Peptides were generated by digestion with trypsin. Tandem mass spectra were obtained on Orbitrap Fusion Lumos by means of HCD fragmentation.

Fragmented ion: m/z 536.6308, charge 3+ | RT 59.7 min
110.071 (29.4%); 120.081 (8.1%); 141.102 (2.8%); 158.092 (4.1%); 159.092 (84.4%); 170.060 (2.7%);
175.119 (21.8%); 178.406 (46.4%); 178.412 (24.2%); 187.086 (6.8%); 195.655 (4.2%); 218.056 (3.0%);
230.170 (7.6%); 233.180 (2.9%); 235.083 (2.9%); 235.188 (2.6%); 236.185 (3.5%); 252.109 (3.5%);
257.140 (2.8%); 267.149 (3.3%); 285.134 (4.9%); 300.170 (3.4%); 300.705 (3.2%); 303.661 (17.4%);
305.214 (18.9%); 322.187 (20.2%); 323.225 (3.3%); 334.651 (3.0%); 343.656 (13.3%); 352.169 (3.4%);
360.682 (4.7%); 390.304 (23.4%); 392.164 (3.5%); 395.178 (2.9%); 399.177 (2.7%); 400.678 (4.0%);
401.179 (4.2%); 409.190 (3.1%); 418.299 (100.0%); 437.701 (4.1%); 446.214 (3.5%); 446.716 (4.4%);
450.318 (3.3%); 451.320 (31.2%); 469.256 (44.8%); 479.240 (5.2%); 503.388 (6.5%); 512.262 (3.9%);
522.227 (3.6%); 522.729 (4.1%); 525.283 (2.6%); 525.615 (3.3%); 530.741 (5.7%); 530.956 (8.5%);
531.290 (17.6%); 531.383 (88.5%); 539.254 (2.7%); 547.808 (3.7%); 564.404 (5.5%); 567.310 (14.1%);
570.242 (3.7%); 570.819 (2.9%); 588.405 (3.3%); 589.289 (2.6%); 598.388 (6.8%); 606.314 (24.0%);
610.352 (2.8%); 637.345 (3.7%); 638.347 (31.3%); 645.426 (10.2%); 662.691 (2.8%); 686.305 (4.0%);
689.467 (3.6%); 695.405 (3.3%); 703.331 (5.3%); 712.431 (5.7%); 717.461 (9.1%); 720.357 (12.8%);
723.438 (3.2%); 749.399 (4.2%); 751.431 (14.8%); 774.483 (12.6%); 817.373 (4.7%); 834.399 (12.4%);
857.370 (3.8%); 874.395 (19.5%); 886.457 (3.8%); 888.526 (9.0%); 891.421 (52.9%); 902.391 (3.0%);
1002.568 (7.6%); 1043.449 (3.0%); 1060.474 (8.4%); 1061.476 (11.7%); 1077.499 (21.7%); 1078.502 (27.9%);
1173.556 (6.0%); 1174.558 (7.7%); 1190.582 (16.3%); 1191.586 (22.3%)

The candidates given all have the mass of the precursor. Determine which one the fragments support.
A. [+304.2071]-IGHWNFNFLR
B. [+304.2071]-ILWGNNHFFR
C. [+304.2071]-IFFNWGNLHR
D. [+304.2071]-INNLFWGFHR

Selected: B, [+304.2071]-ILWGNNHFFR. Matching b and y ions: 3 for A, 19 for B, 4 for C and 3 for D.

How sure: high
Ion assignments:
- 110.071: immonium H
- 120.081: immonium F
- 158.092: y1-NH3
- 159.092: immonium W
- 175.119: y1
- 252.109: int. NH
- 257.140: int. HF-CO
- 285.134: int. HF
- 300.170: int. LW
- 303.661: y4^2
- 305.214: intact tag
- 322.187: y2
- 352.169: y5-NH3^2
- 360.682: y5^2
- 390.304: a1
- 399.177: int. NHF
- 409.190: y6-NH3^2
- 418.299: b1
- 437.701: y7-NH3^2
- 446.214: y7^2
- 469.256: y3
- 503.388: a2
- 530.741: y8-NH3^2
- 530.956: parent-NH3^3
- 531.383: b2
- 539.254: y8^2
- 589.289: y4-NH3
- 606.314: y4
- 689.467: a3
- 703.331: y5-NH3
- 717.461: b3
- 720.357: y5
- 774.483: b4
- 817.373: y6-NH3
- 834.399: y6
- 874.395: y7-NH3
- 888.526: b5
- 891.421: y7
- 1002.568: b6
- 1060.474: y8-NH3
- 1077.499: y8
- 1078.502: y8 13C
- 1173.556: y9-NH3
- 1174.558: y9-NH3 13C
- 1190.582: y9
- 1191.586: y9 13C